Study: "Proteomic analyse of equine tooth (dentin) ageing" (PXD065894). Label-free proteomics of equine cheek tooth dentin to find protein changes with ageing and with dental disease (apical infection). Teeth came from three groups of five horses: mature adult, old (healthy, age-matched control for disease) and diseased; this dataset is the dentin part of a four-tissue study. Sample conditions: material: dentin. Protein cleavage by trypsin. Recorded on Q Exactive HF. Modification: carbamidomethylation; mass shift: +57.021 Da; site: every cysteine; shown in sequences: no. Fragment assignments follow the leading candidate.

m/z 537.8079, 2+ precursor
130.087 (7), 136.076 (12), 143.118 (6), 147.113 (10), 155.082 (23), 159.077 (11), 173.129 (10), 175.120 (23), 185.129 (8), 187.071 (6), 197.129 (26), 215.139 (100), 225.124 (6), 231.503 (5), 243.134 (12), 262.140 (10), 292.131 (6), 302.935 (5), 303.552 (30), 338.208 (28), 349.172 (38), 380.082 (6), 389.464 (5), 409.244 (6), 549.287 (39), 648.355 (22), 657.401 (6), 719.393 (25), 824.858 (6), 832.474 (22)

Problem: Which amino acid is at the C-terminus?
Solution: K = lysine.

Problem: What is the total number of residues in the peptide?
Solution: 10 residues.

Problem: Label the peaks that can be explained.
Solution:
147.113 y1 +K
262.140 y2 +D
349.172 y3 +S
549.287 y5 +SL
648.355 y6 +V
719.393 y7 +A
832.474 y8 +L
243.134 b2 +EI
130.087 y1-NH3
225.124 b2-H2O
338.208 b3-H2O
409.244 b4-H2O
215.139 a2
185.129 internal LA

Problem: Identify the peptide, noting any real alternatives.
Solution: EILAVSLSDK - 99%

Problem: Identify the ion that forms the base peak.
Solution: The identity of the m/z 215.139 peak is a2: the first 2 residues (EI), charge 1+, minus CO.

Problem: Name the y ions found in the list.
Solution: y1, y2, y3, y5, y6, y7 and y8.